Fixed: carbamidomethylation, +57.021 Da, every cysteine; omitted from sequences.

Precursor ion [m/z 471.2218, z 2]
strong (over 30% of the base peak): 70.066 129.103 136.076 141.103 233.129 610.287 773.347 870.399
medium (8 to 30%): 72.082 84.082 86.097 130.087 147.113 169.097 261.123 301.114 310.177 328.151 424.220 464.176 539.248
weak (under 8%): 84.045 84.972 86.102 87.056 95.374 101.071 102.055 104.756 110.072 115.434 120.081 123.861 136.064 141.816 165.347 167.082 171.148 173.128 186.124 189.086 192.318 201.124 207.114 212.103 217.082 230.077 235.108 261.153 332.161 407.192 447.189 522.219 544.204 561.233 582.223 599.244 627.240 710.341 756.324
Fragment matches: y1 at 147.113; y2 at 310.177; y3 at 424.220; y4 at 539.248; y5 at 610.287; y6 at 773.347; y7 at 870.399; b2 at 169.097; b3 at 332.161; y1-H2O at 129.103; y1-NH3 at 130.087; y3-NH3 at 407.192; y4-NH3 at 522.219; y4-H2O++ at 261.123; y6-NH3 at 756.324; a2 at 141.103; internal YA-CO at 207.114; internal DN at 230.077; internal YA at 235.108; internal ADN at 301.114; internal PYAD at 447.189; internal YADN at 464.176; internal PYADN at 561.233; Imm-P at 70.066; Imm-K-NH3 at 84.082; Imm-N at 87.056; Imm-Y at 136.076
What it could be:
  APYADNYK, firm
PTMs: none | Theoretical neutral mass: 940.4290 Da | Matched intensity: 81% | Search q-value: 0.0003 | Measured neutral mass: 940.429 Da | Order not fixed by the main ion series: none

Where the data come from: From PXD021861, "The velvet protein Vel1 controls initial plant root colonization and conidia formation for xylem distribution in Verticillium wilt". Biological source: Verticillium dahliae JR2. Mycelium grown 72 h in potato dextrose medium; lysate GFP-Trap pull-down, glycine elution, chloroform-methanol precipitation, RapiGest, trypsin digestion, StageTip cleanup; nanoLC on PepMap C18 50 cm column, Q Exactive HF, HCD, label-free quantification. Experimental condition: strain: JR2; material: mycelium; medium: potato dextrose medium; time: 72 h growth; extract: GFP-Trap affinity pull-down. The digesting enzyme was trypsin. These spectra were measured on Q Exactive HF. Where isotope peaks gave a fragment's charge, it was converted to its singly charged m/z.